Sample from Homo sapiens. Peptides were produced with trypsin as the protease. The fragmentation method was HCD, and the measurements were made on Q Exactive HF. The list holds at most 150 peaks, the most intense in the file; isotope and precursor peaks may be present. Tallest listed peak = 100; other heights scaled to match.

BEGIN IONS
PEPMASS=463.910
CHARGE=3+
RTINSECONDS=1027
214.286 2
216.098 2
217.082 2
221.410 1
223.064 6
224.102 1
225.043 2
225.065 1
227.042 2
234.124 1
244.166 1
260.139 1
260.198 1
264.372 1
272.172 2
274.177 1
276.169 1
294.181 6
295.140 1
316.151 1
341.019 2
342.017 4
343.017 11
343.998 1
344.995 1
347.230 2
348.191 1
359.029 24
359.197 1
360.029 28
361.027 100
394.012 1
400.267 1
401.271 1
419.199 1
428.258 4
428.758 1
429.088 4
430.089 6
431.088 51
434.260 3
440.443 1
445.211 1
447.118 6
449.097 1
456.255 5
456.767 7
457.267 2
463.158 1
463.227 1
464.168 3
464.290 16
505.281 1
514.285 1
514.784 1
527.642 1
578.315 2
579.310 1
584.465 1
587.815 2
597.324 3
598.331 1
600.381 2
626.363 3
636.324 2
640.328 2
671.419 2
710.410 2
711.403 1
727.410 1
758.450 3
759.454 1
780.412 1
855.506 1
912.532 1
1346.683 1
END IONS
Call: TNFDGPSAK[+72.0211]RPK (possible, 40%) / something else (possible, 60%)
Observed mass: 1388.708 Da
What each peak is: 244.166 y(2); 400.267 y(3); 600.381 y(4); 671.419 y(5); 758.450 y(6); 855.506 y(7); 428.258 y(7)^2+; 912.532 y(8); 456.767 y(8)^2+; 514.285 y(9)^2+; 587.815 y(10)^2+; 216.098 b(2); 636.324 y(11)-NH3^2+; 428.758 y(7)^2+ isotope; 457.267 y(8)^2+ isotope; 514.784 y(9)^2+ isotope; 759.454 y(6) isotope